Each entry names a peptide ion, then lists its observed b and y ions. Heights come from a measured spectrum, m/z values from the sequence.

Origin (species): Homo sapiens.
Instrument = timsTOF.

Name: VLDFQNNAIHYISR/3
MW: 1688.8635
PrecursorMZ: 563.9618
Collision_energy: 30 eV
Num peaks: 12
328.187 606 b3
375.235 999 y3
538.298 248 y4
608.315 606 y10^2
675.357 948 y5
681.849 683 y11^2
714.867 819 b12^2
739.363 615 y12^2
788.441 717 y6
859.478 709 y7
902.437 452 b8
1087.564 410 y9

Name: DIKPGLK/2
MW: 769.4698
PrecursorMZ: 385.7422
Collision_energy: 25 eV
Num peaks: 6
260.197 232 y2
317.218 300 y3
414.271 999 y4
511.287 265 b5
542.366 416 y5
624.372 257 b6

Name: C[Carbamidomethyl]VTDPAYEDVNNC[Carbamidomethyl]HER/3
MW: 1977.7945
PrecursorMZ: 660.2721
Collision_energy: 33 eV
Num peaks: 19
260.106 242 b2
304.162 157 y2
464.706 627 y7^2
476.181 215 b4
586.741 385 y9^2
601.251 233 y4
644.271 569 b6
668.273 309 y10^2
703.791 627 y11^2
715.294 340 y5
752.318 806 y12^2
809.831 318 y13^2
829.337 479 y6
860.355 999 y14^2
928.405 282 y7
1043.432 305 y8
1051.404 175 b9
1172.475 197 y9
1335.538 224 y10

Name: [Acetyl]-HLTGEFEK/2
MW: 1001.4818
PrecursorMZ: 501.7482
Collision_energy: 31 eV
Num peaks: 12
276.155 340 y2
293.161 544 b2
394.208 284 b3
423.224 284 y3
451.230 188 b4
552.266 139 y4
580.273 999 b5
609.288 244 y5
710.336 313 y6
727.341 284 b6
823.420 386 y7
856.384 241 b7